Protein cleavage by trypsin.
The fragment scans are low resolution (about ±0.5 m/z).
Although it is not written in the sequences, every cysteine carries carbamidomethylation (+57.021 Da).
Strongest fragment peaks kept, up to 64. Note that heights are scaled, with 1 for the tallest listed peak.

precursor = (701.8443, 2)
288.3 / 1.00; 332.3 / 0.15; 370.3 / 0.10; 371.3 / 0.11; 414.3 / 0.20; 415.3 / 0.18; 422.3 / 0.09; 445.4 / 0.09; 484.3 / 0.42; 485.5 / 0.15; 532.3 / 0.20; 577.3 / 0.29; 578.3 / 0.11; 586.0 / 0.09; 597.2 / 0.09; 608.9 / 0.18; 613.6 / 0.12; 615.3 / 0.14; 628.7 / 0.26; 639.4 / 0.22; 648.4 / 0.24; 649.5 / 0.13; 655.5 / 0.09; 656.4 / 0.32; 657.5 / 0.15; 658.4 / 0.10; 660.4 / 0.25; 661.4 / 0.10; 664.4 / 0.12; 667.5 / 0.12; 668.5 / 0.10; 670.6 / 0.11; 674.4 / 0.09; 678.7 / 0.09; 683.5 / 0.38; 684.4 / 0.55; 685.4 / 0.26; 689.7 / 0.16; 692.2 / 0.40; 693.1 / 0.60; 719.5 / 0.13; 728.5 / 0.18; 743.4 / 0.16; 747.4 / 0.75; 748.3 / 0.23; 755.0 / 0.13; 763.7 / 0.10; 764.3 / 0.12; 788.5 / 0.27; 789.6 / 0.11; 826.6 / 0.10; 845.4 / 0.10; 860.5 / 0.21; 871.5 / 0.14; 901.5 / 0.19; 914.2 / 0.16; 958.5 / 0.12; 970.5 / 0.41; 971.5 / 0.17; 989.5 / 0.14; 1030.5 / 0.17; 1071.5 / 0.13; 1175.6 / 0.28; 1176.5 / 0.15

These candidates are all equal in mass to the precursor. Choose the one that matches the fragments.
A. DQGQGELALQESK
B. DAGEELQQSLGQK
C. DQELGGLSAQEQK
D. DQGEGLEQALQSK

Answer: B
Series b and y, matched ions: 3 for A, 13 for B, 4 for C and 1 for D.

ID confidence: 0.99
What each peak is: y3 = 332.3; y4 = 445.4; b5-18 = 484.3; b5-18 13C = 485.5; y5 = 532.3; b6-18 = 597.2; y11(2+) = 608.9; b6 = 615.3; y6 = 660.4; y6 13C = 661.4; precursor-18(2+) = 693.1; b7 = 743.4; y7 = 788.5; y7 13C = 789.6; b8 = 871.5; y8 = 901.5; b9 = 958.5; y9 = 1030.5; b10 = 1071.5